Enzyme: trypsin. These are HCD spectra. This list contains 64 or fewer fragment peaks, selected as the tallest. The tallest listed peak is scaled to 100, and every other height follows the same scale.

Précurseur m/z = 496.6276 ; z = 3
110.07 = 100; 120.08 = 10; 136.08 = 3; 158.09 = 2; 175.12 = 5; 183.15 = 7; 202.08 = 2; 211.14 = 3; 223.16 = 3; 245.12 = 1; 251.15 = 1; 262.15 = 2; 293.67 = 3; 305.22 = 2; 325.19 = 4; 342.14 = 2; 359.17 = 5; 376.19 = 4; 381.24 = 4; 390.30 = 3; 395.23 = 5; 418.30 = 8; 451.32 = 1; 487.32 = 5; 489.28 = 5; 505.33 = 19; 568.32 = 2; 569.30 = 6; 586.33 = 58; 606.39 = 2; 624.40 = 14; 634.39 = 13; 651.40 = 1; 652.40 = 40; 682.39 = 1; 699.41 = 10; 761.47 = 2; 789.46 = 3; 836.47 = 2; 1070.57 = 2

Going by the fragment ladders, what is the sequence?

Precursor m/z = 496.6276, charge = 3+, neutral mass = 1486.861 Da.

y ladder as read from the C-terminus, with water plus a proton (19.018) as the base:
y1 175.12: +156.10 = R
y2 262.15: +87.03 = S
y3 376.19: +114.04 = N
y4 489.28: +113.09 = L/I
y5 586.33: +97.05 = P
y6 699.41: +113.08 = L/I
y7 836.47: +137.06 = H
y9 1070.57: +234.10 = possibly A + Y, or F + S, or H + P
From the final y ion to the full peptide (MH+): 417.30 = L/I with the terminal +304.21

Stepping through the b ions from the N-terminus, beginning from a proton (1.007):
b1 418.30: +417.29 = L/I with the terminal +304.21
b2 505.33: +87.03 = S
b3 652.40: +147.07 = F
b4 789.46: +137.06 = H

The peptide matched here is (+304.21)-ISFHLPINSR; its mass is calculated as 1486.858 Da. These steps cannot tell L from I.

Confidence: confident, 99%
Peak assignments:
y1 +R: 175.12
y2 +S: 262.15
y3 +N: 376.19
y4 +I: 489.28
y5 +P: 586.33
y5²⁺: 293.67
y6 +L: 699.41
y7 +H: 836.47
y9 +SF: 1070.57
b1 +(+304.21)-I: 418.30
b2 +S: 505.33
b3 +F: 652.40
b4 +H: 789.46
b4²⁺: 395.23
y1-NH3: 158.09
y2-NH3: 245.12
y3-NH3: 359.17
y5-H2O: 568.32
y5-NH3: 569.30
y6-NH3: 682.39
b2-H2O: 487.32
b3-H2O: 634.39
a1: 390.30
a3: 624.40
a4: 761.47
internal LP-CO: 183.15
internal NS: 202.08
internal LP: 211.14
internal HL-CO: 223.16
internal HL: 251.15
internal PIN: 325.19
immonium H: 110.07
immonium F: 120.08
tag ion: 305.22